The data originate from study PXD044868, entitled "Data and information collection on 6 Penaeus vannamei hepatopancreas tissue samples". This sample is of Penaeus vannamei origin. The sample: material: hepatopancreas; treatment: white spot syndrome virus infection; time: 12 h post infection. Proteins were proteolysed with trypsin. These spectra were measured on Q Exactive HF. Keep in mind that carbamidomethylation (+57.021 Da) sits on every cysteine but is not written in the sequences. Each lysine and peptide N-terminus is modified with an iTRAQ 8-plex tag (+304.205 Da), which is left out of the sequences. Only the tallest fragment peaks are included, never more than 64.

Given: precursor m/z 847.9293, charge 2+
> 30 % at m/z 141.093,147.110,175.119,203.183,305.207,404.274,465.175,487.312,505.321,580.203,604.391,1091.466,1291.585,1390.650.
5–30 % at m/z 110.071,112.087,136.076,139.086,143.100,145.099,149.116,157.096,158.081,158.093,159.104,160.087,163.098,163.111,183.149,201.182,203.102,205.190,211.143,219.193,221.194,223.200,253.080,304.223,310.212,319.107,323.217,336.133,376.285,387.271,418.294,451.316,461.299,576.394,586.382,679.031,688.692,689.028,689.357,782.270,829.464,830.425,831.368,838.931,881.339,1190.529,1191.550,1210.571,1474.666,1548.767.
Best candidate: unassigned
Precursor neutral mass: 1693.844 Da